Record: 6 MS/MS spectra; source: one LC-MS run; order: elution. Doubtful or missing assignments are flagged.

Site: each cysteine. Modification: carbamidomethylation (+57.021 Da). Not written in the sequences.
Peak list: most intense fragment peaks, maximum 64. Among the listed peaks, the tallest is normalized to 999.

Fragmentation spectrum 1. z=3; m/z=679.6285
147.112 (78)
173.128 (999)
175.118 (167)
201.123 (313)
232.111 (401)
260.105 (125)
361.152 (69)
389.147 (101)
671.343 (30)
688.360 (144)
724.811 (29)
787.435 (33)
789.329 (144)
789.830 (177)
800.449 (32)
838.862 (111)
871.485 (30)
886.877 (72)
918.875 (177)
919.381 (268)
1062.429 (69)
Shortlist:
1) TVCVEASEVHQM[Oxidation]EQMDK, uncertain, 50%
2) TVCVEASEVHQMEQM[Oxidation]DK, uncertain, 40%
These differ only in where the modification sits.
Identified fragments for the leading candidate: 147.112 [y_1 +K]; 1062.429 [y_8]; 724.811 [y_12++]; 789.329 [y_13++ +E]; 838.862 [y_14++ +V]; 918.875 [y_15++ +C]; 201.123 [b_2 +TV]; 361.152 [b_3 +C]; 886.877 [y_15-CH4SO++]; 173.128 [a_2]; 232.111 [internal VC-CO]; 260.105 [internal VC]; 389.147 [internal CVE]; 789.830 [y_13++ M+1]; 919.381 [y_15++ M+1]

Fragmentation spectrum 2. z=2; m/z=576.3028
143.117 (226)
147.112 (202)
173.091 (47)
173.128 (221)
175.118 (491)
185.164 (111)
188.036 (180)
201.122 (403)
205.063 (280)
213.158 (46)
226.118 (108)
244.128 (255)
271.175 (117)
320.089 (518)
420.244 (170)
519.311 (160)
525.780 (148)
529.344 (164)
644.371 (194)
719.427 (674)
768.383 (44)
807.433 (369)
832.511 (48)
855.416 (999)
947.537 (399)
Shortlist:
1) GM[Oxidation]DITVVTTAK, secure, 99%
Chemical formula: C48H86N12O18S
Identified fragments: 147.112 [y_1 +K]; 420.244 [y_4 +TTA]; 519.311 [y_5 +V]; 719.427 [y_7 +TV]; 832.511 [y_8 +I]; 947.537 [y_9 +D]; 205.063 [b_2 +GM[Oxidation]]; 320.089 [b_3 +D]; 201.122 [y_2-NH3]; 173.091 [internal TA]

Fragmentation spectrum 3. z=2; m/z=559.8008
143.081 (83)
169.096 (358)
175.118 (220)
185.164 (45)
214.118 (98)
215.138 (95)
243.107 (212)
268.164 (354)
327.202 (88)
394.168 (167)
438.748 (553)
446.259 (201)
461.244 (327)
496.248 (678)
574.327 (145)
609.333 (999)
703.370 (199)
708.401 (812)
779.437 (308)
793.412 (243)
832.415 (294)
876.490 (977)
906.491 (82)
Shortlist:
1) AGNPAVLGYTR, secure, 99%
Chemical formula: C49H79N15O15
Identified fragments: 175.118 [y_1 +R]; 496.248 [y_4 +GYT]; 609.333 [y_5 +L]; 708.401 [y_6 +V]; 779.437 [y_7 +A]; 876.490 [y_8 +P]; 438.748 [y_8++]; 243.107 [b_3 +AGN]; 394.168 [b_5-NH3]; 169.096 [internal PA]; 268.164 [internal PAV]
Probably mixed in: ATLEELGSAAR/2 at m/z 559.30, with 461.244 [y_5]; 574.327 [y_6]; 703.370 [y_7]; 832.415 [y_8]

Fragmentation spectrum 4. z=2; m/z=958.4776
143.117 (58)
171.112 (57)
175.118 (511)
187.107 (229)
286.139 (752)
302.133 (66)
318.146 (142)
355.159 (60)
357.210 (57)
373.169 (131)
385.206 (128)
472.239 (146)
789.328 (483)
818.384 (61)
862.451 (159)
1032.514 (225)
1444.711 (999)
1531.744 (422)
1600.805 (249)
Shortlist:
1) AVDVSPESVTIEATGSPEK, probable, 90%
Chemical formula: C81H134N20O33
Identified fragments: 818.384 [y_8]; 1032.514 [y_10 +TI]; 1444.711 [y_14]; 1531.744 [y_15 +S]; 171.112 [b_2 +AV]; 286.139 [b_3 +D]; 385.206 [b_4 +V]; 472.239 [b_5 +S]; 143.117 [a_2]; 357.210 [a_4]; 187.107 [internal VS]; 302.133 [internal DVS]

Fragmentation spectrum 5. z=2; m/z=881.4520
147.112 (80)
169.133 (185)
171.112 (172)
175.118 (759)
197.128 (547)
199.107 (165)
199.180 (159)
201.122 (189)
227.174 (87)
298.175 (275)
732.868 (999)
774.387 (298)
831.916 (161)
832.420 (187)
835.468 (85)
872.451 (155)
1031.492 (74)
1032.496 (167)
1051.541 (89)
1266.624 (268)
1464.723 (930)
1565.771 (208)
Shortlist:
1) VPTPTGSATDLTFEAVR, probable, 90%
Chemical formula: C77H124N20O27
Identified fragments: 175.118 [y_1 +R]; 835.468 [y_7]; 1051.541 [y_9 +TD]; 1266.624 [y_12 +GSA]; 1464.723 [y_14 +PT]; 732.868 [y_14++]; 1565.771 [y_15 +T]; 831.916 [y_16++ +P]; 197.128 [b_2 +VP]; 298.175 [b_3 +T]; 774.387 [y_15-H2O++]; 169.133 [a_2]; 872.451 [precursor-H2O++]; 171.112 [internal AV]; 199.107 [internal PT]; 832.420 [y_16++ M+1]

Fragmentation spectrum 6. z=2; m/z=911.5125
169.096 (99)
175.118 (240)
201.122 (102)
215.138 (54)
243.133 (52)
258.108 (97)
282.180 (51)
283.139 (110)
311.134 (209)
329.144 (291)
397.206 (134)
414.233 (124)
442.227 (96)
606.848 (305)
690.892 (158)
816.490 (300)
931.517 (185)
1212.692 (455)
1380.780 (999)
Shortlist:
1) EAGALPAPALDSLITQVR, probable, 90%
Chemical formula: C80H136N22O26
Identified fragments: 175.118 [y_1 +R]; 816.490 [y_7]; 931.517 [y_8 +D]; 1212.692 [y_11 +PAL]; 606.848 [y_11++]; 1380.780 [y_13 +PA]; 690.892 [y_13++]; 258.108 [b_3 +EAG]; 329.144 [b_4 +A]; 442.227 [b_5 +L]; 311.134 [b_4-H2O]; 414.233 [a_5]; 169.096 [internal PA]; 201.122 [internal SL]; 215.138 [internal IT]; 282.180 [internal ALP]; 397.206 [internal PALD]

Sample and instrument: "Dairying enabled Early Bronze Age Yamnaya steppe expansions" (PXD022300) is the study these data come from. Recorded for this sample: organism: Homo sapiens; material: dental calculus (ancient). The protease here was trypsin. The peptides were measured on Q Exactive HF.